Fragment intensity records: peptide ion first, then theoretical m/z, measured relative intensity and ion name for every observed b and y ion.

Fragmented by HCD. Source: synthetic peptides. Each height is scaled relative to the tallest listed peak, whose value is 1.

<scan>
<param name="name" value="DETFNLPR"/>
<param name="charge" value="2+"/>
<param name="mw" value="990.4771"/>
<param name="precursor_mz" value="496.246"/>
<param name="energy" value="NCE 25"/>
<msms>
  <peak mz="747.415" rel_int="1.000" ann="y6"/>
  <peak mz="245.077" rel_int="0.762" ann="b2"/>
  <peak mz="499.299" rel_int="0.733" ann="y4"/>
  <peak mz="646.367" rel_int="0.682" ann="y5"/>
  <peak mz="272.172" rel_int="0.529" ann="y2"/>
  <peak mz="346.124" rel_int="0.234" ann="b3"/>
  <peak mz="385.256" rel_int="0.211" ann="y3"/>
  <peak mz="374.211" rel_int="0.165" ann="y6++"/>
  <peak mz="175.119" rel_int="0.068" ann="y1"/>
  <peak mz="720.320" rel_int="0.050" ann="b6"/>
  <peak mz="323.687" rel_int="0.039" ann="y5++"/>
  <peak mz="607.236" rel_int="0.023" ann="b5"/>
  <peak mz="493.193" rel_int="0.012" ann="b4"/>
  <peak mz="438.732" rel_int="0.004" ann="y7++"/>
  <peak mz="876.457" rel_int="0.004" ann="y7"/>
</msms>
</scan>

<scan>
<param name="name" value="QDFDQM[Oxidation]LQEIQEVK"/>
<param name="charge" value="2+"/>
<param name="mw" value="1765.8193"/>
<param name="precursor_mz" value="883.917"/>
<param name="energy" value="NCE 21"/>
<msms>
  <peak mz="503.282" rel_int="1.000" ann="y4"/>
  <peak mz="873.468" rel_int="0.886" ann="y7"/>
  <peak mz="745.409" rel_int="0.764" ann="y6"/>
  <peak mz="986.552" rel_int="0.672" ann="y8"/>
  <peak mz="147.113" rel_int="0.620" ann="y1"/>
  <peak mz="375.224" rel_int="0.531" ann="y3"/>
  <peak mz="616.366" rel_int="0.515" ann="y5"/>
  <peak mz="1133.587" rel_int="0.434" ann="y9"/>
  <peak mz="246.181" rel_int="0.418" ann="y2"/>
  <peak mz="762.374" rel_int="0.394" ann="y12++"/>
  <peak mz="244.093" rel_int="0.320" ann="b2"/>
  <peak mz="506.188" rel_int="0.319" ann="b4"/>
  <peak mz="1261.646" rel_int="0.276" ann="y10"/>
  <peak mz="391.161" rel_int="0.268" ann="b3"/>
  <peak mz="894.366" rel_int="0.250" ann="b7"/>
  <peak mz="1376.673" rel_int="0.248" ann="y11"/>
  <peak mz="1264.551" rel_int="0.231" ann="b10"/>
  <peak mz="631.326" rel_int="0.198" ann="y10++"/>
  <peak mz="1022.425" rel_int="0.175" ann="b8"/>
  <peak mz="1151.467" rel_int="0.160" ann="b9"/>
  <peak mz="781.282" rel_int="0.159" ann="b6"/>
  <peak mz="634.247" rel_int="0.146" ann="b5"/>
  <peak mz="1523.741" rel_int="0.137" ann="y12"/>
  <peak mz="1392.610" rel_int="0.118" ann="b11"/>
  <peak mz="688.840" rel_int="0.108" ann="y11++"/>
  <peak mz="1620.721" rel_int="0.100" ann="b13"/>
  <peak mz="1521.653" rel_int="0.096" ann="b12"/>
  <peak mz="819.888" rel_int="0.060" ann="y13++"/>
  <peak mz="1638.768" rel_int="0.032" ann="y13"/>
  <peak mz="567.297" rel_int="0.019" ann="y9++"/>
</msms>
</scan>

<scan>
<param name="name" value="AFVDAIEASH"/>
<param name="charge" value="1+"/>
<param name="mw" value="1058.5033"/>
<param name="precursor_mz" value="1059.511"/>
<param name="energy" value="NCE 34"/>
<msms>
  <peak mz="156.077" rel_int="1.000" ann="y1"/>
  <peak mz="243.109" rel_int="0.688" ann="y2"/>
  <peak mz="504.245" rel_int="0.667" ann="b5"/>
  <peak mz="219.113" rel_int="0.532" ann="b2"/>
  <peak mz="443.188" rel_int="0.502" ann="y4"/>
  <peak mz="433.208" rel_int="0.486" ann="b4"/>
  <peak mz="314.146" rel_int="0.438" ann="y3"/>
  <peak mz="556.273" rel_int="0.176" ann="y5"/>
  <peak mz="617.329" rel_int="0.153" ann="b6"/>
  <peak mz="627.310" rel_int="0.136" ann="y6"/>
  <peak mz="318.181" rel_int="0.133" ann="b3"/>
  <peak mz="746.372" rel_int="0.085" ann="b7"/>
  <peak mz="742.337" rel_int="0.067" ann="y7"/>
  <peak mz="817.409" rel_int="0.028" ann="b8"/>
  <peak mz="841.405" rel_int="0.026" ann="y8"/>
</msms>
</scan>

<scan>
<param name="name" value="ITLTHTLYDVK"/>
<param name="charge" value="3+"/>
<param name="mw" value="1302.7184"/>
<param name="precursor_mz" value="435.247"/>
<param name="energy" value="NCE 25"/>
<msms>
  <peak mz="595.824" rel_int="1.000" ann="y10++"/>
  <peak mz="246.181" rel_int="0.606" ann="y2"/>
  <peak mz="545.301" rel_int="0.412" ann="y9++"/>
  <peak mz="215.139" rel_int="0.239" ann="b2"/>
  <peak mz="488.759" rel_int="0.227" ann="y8++"/>
  <peak mz="438.235" rel_int="0.191" ann="y7++"/>
  <peak mz="738.403" rel_int="0.148" ann="y6"/>
  <peak mz="147.113" rel_int="0.128" ann="y1"/>
  <peak mz="976.510" rel_int="0.094" ann="y8"/>
  <peak mz="875.462" rel_int="0.086" ann="y7"/>
  <peak mz="524.271" rel_int="0.062" ann="y4"/>
  <peak mz="637.356" rel_int="0.061" ann="y5"/>
  <peak mz="667.377" rel_int="0.034" ann="b6"/>
  <peak mz="529.779" rel_int="0.028" ann="b9++"/>
  <peak mz="361.208" rel_int="0.028" ann="y3"/>
  <peak mz="566.330" rel_int="0.026" ann="b5"/>
  <peak mz="334.192" rel_int="0.018" ann="b6++"/>
  <peak mz="283.668" rel_int="0.009" ann="b5++"/>
  <peak mz="780.461" rel_int="0.009" ann="b7"/>
</msms>
</scan>

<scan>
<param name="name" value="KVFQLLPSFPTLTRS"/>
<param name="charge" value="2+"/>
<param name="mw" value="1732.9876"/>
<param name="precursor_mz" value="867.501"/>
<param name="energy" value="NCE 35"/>
<msms>
  <peak mz="1005.536" rel_int="1.000" ann="y9"/>
  <peak mz="1118.620" rel_int="0.263" ann="y10"/>
  <peak mz="1231.704" rel_int="0.133" ann="y11"/>
  <peak mz="674.383" rel_int="0.082" ann="y6"/>
  <peak mz="729.466" rel_int="0.081" ann="b6"/>
  <peak mz="616.382" rel_int="0.067" ann="b5"/>
  <peak mz="1359.763" rel_int="0.050" ann="y12"/>
  <peak mz="1506.832" rel_int="0.048" ann="y13"/>
  <peak mz="908.484" rel_int="0.043" ann="y8"/>
  <peak mz="375.239" rel_int="0.030" ann="b3"/>
  <peak mz="228.171" rel_int="0.027" ann="b2"/>
  <peak mz="503.298" rel_int="0.026" ann="b4"/>
  <peak mz="821.452" rel_int="0.026" ann="y7"/>
  <peak mz="476.283" rel_int="0.011" ann="y4"/>
  <peak mz="363.199" rel_int="0.010" ann="y3"/>
  <peak mz="262.151" rel_int="0.010" ann="y2"/>
  <peak mz="1605.900" rel_int="0.009" ann="y14"/>
  <peak mz="457.279" rel_int="0.008" ann="b8++"/>
  <peak mz="1060.619" rel_int="0.006" ann="b9"/>
  <peak mz="577.330" rel_int="0.005" ann="y5"/>
  <peak mz="913.551" rel_int="0.004" ann="b8"/>
  <peak mz="411.229" rel_int="0.003" ann="y7++"/>
  <peak mz="106.050" rel_int="0.003" ann="y1"/>
</msms>
</scan>

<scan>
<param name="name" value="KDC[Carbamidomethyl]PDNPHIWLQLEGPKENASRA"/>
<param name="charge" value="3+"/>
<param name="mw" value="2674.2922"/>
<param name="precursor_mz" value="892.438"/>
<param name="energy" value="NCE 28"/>
<msms>
  <peak mz="929.480" rel_int="1.000" ann="y9"/>
  <peak mz="973.516" rel_int="0.703" ann="y17++"/>
  <peak mz="873.917" rel_int="0.656" ann="b14++"/>
  <peak mz="465.244" rel_int="0.652" ann="y9++"/>
  <peak mz="799.918" rel_int="0.544" ann="y14++"/>
  <peak mz="688.824" rel_int="0.495" ann="b11++"/>
  <peak mz="1136.577" rel_int="0.467" ann="y20++"/>
  <peak mz="1058.522" rel_int="0.467" ann="y10"/>
  <peak mz="632.282" rel_int="0.395" ann="b10++"/>
  <peak mz="482.701" rel_int="0.361" ann="b8++"/>
  <peak mz="856.460" rel_int="0.338" ann="y15++"/>
  <peak mz="752.854" rel_int="0.327" ann="b12++"/>
  <peak mz="1171.607" rel_int="0.316" ann="y11"/>
  <peak mz="244.129" rel_int="0.302" ann="b2"/>
  <peak mz="539.243" rel_int="0.287" ann="b9++"/>
  <peak mz="404.160" rel_int="0.243" ann="b3"/>
</msms>
</scan>

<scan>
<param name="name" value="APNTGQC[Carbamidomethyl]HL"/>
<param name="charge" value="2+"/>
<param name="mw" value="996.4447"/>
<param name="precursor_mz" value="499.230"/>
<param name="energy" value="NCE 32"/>
<msms>
  <peak mz="463.711" rel_int="1.000" ann="y8++"/>
  <peak mz="829.362" rel_int="0.729" ann="y7"/>
  <peak mz="715.319" rel_int="0.491" ann="y6"/>
  <peak mz="614.271" rel_int="0.391" ann="y5"/>
  <peak mz="269.161" rel_int="0.210" ann="y2"/>
  <peak mz="429.191" rel_int="0.178" ann="y3"/>
  <peak mz="169.097" rel_int="0.177" ann="b2"/>
  <peak mz="926.415" rel_int="0.081" ann="y8"/>
  <peak mz="557.250" rel_int="0.052" ann="y4"/>
  <peak mz="283.140" rel_int="0.037" ann="b3"/>
  <peak mz="433.682" rel_int="0.035" ann="b8++"/>
  <peak mz="415.185" rel_int="0.023" ann="y7++"/>
  <peak mz="569.268" rel_int="0.020" ann="b6"/>
  <peak mz="729.298" rel_int="0.017" ann="b7"/>
  <peak mz="866.357" rel_int="0.015" ann="b8"/>
  <peak mz="441.209" rel_int="0.013" ann="b5"/>
  <peak mz="132.102" rel_int="0.013" ann="y1"/>
  <peak mz="358.163" rel_int="0.011" ann="y6++"/>
</msms>
</scan>

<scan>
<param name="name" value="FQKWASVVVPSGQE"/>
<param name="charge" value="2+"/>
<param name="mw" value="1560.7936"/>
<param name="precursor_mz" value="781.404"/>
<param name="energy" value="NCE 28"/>
<msms>
  <peak mz="517.225" rel_int="1.000" ann="y5"/>
  <peak mz="1045.583" rel_int="0.281" ann="b9"/>
  <peak mz="616.294" rel_int="0.156" ann="y6"/>
  <peak mz="946.515" rel_int="0.141" ann="b8"/>
  <peak mz="148.060" rel_int="0.112" ann="y1"/>
  <peak mz="847.446" rel_int="0.099" ann="b7"/>
  <peak mz="661.346" rel_int="0.057" ann="b5"/>
  <peak mz="707.870" rel_int="0.040" ann="y13++"/>
  <peak mz="707.878" rel_int="0.040" ann="b13++"/>
  <peak mz="715.362" rel_int="0.033" ann="y7"/>
  <peak mz="420.173" rel_int="0.030" ann="y4"/>
  <peak mz="333.140" rel_int="0.030" ann="y3"/>
  <peak mz="404.229" rel_int="0.024" ann="b3"/>
</msms>
</scan>

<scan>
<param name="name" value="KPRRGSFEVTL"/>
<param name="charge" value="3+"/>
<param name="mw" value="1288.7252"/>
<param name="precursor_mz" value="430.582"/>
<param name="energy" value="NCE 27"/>
<msms>
  <peak mz="529.299" rel_int="1.000" ann="b9++"/>
  <peak mz="479.764" rel_int="0.999" ann="b8++"/>
  <peak mz="579.823" rel_int="0.853" ann="b10++"/>
  <peak mz="132.102" rel_int="0.426" ann="y1"/>
  <peak mz="233.150" rel_int="0.238" ann="y2"/>
  <peak mz="415.243" rel_int="0.020" ann="b7++"/>
</msms>
</scan>

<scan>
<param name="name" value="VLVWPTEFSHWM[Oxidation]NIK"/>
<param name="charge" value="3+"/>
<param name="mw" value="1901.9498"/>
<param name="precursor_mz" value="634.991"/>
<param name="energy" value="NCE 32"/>
<msms>
  <peak mz="703.332" rel_int="1.000" ann="y11++"/>
  <peak mz="213.160" rel_int="0.876" ann="b2"/>
  <peak mz="796.372" rel_int="0.273" ann="y12++"/>
  <peak mz="147.113" rel_int="0.216" ann="y1"/>
  <peak mz="312.228" rel_int="0.154" ann="b3"/>
  <peak mz="654.806" rel_int="0.109" ann="y10++"/>
  <peak mz="1405.657" rel_int="0.097" ann="y11"/>
  <peak mz="260.197" rel_int="0.091" ann="y2"/>
  <peak mz="931.445" rel_int="0.089" ann="y7"/>
  <peak mz="707.354" rel_int="0.087" ann="y5"/>
  <peak mz="765.366" rel_int="0.078" ann="b12++"/>
  <peak mz="521.275" rel_int="0.065" ann="y4"/>
  <peak mz="1078.514" rel_int="0.064" ann="y8"/>
  <peak mz="604.282" rel_int="0.056" ann="y9++"/>
  <peak mz="1207.556" rel_int="0.050" ann="y9"/>
  <peak mz="374.240" rel_int="0.047" ann="y3"/>
  <peak mz="844.413" rel_int="0.042" ann="y6"/>
  <peak mz="845.906" rel_int="0.042" ann="y13++"/>
  <peak mz="1308.604" rel_int="0.036" ann="y10"/>
  <peak mz="1059.551" rel_int="0.032" ann="b9"/>
  <peak mz="498.307" rel_int="0.032" ann="b4"/>
  <peak mz="902.448" rel_int="0.020" ann="y14++"/>
</msms>
</scan>

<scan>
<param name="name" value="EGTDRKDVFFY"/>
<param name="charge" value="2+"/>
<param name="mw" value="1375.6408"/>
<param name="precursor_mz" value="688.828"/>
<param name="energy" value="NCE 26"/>
<msms>
  <peak mz="598.291" rel_int="1.000" ann="b10++"/>
  <peak mz="1048.506" rel_int="0.812" ann="b9"/>
  <peak mz="329.150" rel_int="0.809" ann="y2"/>
  <peak mz="575.286" rel_int="0.783" ann="y4"/>
  <peak mz="524.757" rel_int="0.507" ann="b9++"/>
  <peak mz="901.437" rel_int="0.480" ann="b8"/>
  <peak mz="802.369" rel_int="0.311" ann="b7"/>
  <peak mz="182.081" rel_int="0.240" ann="y1"/>
  <peak mz="624.306" rel_int="0.196" ann="y10++"/>
  <peak mz="476.218" rel_int="0.111" ann="y3"/>
  <peak mz="974.509" rel_int="0.081" ann="y7"/>
  <peak mz="687.342" rel_int="0.077" ann="b6"/>
  <peak mz="1195.574" rel_int="0.069" ann="b10"/>
  <peak mz="451.222" rel_int="0.065" ann="b8++"/>
  <peak mz="487.758" rel_int="0.061" ann="y7++"/>
  <peak mz="559.247" rel_int="0.045" ann="b5"/>
  <peak mz="403.146" rel_int="0.040" ann="b4"/>
  <peak mz="595.796" rel_int="0.040" ann="y9++"/>
</msms>
</scan>

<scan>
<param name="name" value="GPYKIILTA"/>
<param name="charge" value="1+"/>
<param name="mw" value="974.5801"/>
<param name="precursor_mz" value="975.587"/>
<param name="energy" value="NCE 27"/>
<msms>
  <peak mz="785.492" rel_int="1.000" ann="b7"/>
  <peak mz="672.408" rel_int="0.919" ann="b6"/>
  <peak mz="559.324" rel_int="0.646" ann="b5"/>
  <peak mz="886.540" rel_int="0.575" ann="b8"/>
  <peak mz="446.240" rel_int="0.250" ann="b4"/>
  <peak mz="318.145" rel_int="0.191" ann="b3"/>
</msms>
</scan>